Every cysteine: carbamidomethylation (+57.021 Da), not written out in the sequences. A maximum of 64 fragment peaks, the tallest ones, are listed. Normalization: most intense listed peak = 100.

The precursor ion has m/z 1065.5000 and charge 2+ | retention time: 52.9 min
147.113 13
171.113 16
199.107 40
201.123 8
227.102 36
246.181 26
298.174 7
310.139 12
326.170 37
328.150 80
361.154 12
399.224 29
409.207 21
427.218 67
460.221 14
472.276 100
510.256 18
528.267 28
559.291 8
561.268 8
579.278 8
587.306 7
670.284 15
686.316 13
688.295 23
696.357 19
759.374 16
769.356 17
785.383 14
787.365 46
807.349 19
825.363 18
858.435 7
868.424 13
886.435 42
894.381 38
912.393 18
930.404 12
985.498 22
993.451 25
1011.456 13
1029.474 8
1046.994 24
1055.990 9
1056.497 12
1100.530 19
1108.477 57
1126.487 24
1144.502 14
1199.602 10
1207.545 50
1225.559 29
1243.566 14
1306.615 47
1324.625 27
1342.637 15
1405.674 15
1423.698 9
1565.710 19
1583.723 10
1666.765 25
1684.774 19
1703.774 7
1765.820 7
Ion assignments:
mz,ion
1703.774,y15
199.107,b2
328.150,b3
427.218,b4
528.267,b5
688.295,b6
787.365,b7
886.435,b8
985.498,b9
1100.530,b10
1199.602,b11
310.139,b3-H2O
409.207,b4-H2O
510.256,b5-H2O
670.284,b6-H2O
769.356,b7-H2O
868.424,b8-H2O
171.113,a2
399.224,a4
759.374,a7
858.435,a8
1056.497,precursor-H2O 2+
326.170,internal PEV
361.154,internal VTC
460.221,internal VTCV
686.316,internal PEVTCV
Assignment: TPEVTCVVVDVSQEDPEVQ [98%]
Modifications: only the fixed ones | Precursor neutral mass: 2128.985 Da | Order taken from the database: T1-P2, S12-Q19

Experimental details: Biological source: Homo sapiens. Sample details: material: serum antibodies; clinical group: pemphigus; extract: desmoglein affinity column unbound fraction; method: LC-MS/MS, Q Exactive Plus. Fragment ions were generated by HCD.